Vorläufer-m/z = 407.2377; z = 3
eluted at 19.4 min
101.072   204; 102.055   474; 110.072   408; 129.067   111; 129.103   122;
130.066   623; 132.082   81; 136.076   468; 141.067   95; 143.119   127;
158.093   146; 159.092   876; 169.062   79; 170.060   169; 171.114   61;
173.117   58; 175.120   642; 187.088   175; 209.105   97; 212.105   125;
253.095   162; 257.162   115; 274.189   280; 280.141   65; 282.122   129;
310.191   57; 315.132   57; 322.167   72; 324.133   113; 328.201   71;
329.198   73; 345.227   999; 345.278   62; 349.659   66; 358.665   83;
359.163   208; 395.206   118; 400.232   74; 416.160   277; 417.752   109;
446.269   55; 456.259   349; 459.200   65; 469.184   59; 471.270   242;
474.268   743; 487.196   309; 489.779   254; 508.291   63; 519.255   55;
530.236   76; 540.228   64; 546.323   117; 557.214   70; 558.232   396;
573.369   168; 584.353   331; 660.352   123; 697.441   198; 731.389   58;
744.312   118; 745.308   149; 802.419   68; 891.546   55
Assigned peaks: {"101.072": "a2", "110.072": "Imm-H", "129.067": "b2", "158.093": "y1-NH3", "175.120": "y1", "282.122": "internal SGH", "329.198": "y3", "395.206": "internal LSGH", "400.232": "y4", "417.752": "y8++", "446.269": "y9++", "471.270": "y5", "489.779": "y10++", "546.323": "y11++", "584.353": "y6", "697.441": "y7"}
ID: GALSGHILAAGPR
Certainty: 99%
PTMs: none | Calculated monoisotopic mass: 1218.6833 Da | Mass error: +6.5 ppm | Explained intensity: 26% | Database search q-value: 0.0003 | Observed mass: 1218.691 Da
Likely also present: YDHAAWEAVR (3+, m/z 406.53): y2 274.189, y3 345.227, b3 416.160, y4 474.268, b4 487.196, b5 558.232, y5 660.352, y6 731.389, b6 744.312

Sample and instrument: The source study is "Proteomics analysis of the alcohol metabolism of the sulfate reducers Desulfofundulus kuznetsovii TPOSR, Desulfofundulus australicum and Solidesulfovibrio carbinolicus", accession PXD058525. The sample: material: cells; genotype: wild type; treatment: electron donor: methanol; dose: 20 mM; medium: sulfate basal medium with cobalt and vitamin B12; time: mid-exponential phase. Proteolysis: trypsin. Data were collected with HCD fragmentation on Orbitrap Exploris 480.